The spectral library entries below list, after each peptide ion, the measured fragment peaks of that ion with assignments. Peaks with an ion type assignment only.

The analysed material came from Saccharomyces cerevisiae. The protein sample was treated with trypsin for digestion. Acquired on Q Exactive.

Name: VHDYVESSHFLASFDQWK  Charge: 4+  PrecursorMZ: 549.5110
* 576.276 [100] [y4]
* 237.134 [94] [b2]
* 352.160 [73] [b3]
* 515.222 [62] [b4]
* 333.190 [55] [y2]
* 527.733 [52] [b9^2]
* 444.223 [47] [y3-NH3]
* 723.346 [42] [y5]
* 601.264 [41] [b10^2]
* 207.113 [38] [int(SF-CO)]
* 244.092 [35] [int(DQ)]
* 614.292 [33] [b5]
* 159.092 [30] [Imm-W]
* 443.239 [29] [y3-H2O]
* 810.374 [29] [y6]
* 881.405 [22] [y7]
* 461.247 [21] [y3]
* 657.812 [11] [b11^2]
* 285.133 [11] [int(HF)]
* 487.227 [11] [a4]
* 233.163 [9] [int(FL-CO)]
* 235.107 [9] [int(SF)]
* 261.160 [9] [int(FL)]
* 917.400 [9] [b8]
* 459.195 [8] [b8^2]
* 592.267 [8] [b10-H2O^2]
* 743.336 [8] [b6]
* 391.161 [8] [int(FDQ)]
* 253.092 [8] [int(HD)]
ID confidence: confident, 99%

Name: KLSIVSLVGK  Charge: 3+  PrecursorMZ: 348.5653
* 84.081 [100] [Imm-K-NH3]
* 86.097 [81] [Imm-L/I]
* 204.134 [79] [y2]
* 303.201 [61] [y3]
* 503.317 [57] [y5]
* 442.301 [53] [b4]
* 129.102 [35] [y1-H2O]
* 173.128 [34] [int(LS-CO)]
* 201.123 [25] [int(LS)]
* 147.112 [24] [y1]
* 186.123 [17] [y2-H2O]
* 414.304 [17] [a4]
* 416.285 [12] [y4]
* 242.185 [10] [b2]
* 329.217 [9] [b3]
* 214.190 [9] [a2]
* 541.369 [7] [b5]
* 424.290 [4] [b4-H2O]
* 130.086 [4] [y1-NH3]
* 602.385 [3] [y6]
* 187.108 [3] [y2-NH3]
* 300.190 [3] [int(SIV)]
* 485.303 [3] [y5-H2O]
* 513.374 [3] [a5]
* 224.174 [2] [b2-H2O]
* 282.180 [2] [int(SIV-H2O)]
ID confidence: confident, 99%

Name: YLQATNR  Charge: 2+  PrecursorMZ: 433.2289
* 136.075 [100] [Imm-Y]
* 86.097 [74] [Imm-L/I]
* 249.158 [63] [a2]
* 589.302 [63] [y5]
* 461.244 [35] [y4]
* 175.118 [24] [y1]
* 101.071 [23] [Imm-Q]
* 572.278 [16] [y5-NH3]
* 286.150 [14] [y5-H2O^2]
* 84.045 [11] [Imm-Q-NH3]
* 390.208 [11] [y3]
* 702.385 [9] [y6]
* 571.293 [9] [y5-H2O]
* 277.154 [9] [b2]
* 424.716 [8] [parent-NH3^2]
* 272.134 [5] [y2-NH3]
* 112.087 [5] [Imm-R-NH3]
* 242.148 [5] [int(LQ)]
* 74.060 [4] [Imm-T]
* 158.092 [4] [y1-NH3]
* 289.160 [4] [y2]
* 415.193 [3] [int(QATN)]
* 87.055 [3] [Imm-N]
* 405.216 [2] [b3]
ID confidence: confident, 99%